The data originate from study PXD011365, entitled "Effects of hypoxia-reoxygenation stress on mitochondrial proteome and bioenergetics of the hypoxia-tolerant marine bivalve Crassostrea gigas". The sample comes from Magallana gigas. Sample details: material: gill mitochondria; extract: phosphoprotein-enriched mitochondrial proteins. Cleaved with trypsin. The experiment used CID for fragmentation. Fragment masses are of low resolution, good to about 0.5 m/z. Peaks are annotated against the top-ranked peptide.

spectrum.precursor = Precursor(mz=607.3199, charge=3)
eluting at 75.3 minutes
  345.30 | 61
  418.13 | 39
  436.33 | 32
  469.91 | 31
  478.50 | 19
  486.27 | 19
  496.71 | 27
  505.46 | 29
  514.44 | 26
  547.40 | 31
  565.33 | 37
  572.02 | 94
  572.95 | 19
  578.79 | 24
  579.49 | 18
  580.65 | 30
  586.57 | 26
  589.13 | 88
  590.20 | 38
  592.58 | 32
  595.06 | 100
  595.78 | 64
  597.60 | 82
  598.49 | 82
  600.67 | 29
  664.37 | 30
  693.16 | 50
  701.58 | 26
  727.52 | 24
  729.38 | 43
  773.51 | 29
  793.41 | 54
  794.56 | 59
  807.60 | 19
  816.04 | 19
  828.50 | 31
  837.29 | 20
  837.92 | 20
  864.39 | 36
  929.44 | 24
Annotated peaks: y4 at 436.33, y5 at 565.33, y6 at 664.37, y7 at 793.41, y8 at 864.39, y9^2 at 496.71, y10^2 at 547.40, b8 at 828.50, b10^2 at 514.44, b13^2 at 693.16, y15-H2O^2 at 807.60, b10-H2O^2 at 505.46, b11^2 or y16^3 at 578.79, b7 or b14-H2O^2 at 727.52
Possible peptides:
* STKPLSLTQAEVESAMK (0.99)
Chemical formula: C77H134N20O28S
Calculated mass: 1818.9397 Da
Backbone bonds with an ion: 7 of 16
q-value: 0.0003
Residues whose order the peaks leave open: S1-L7, S14-K17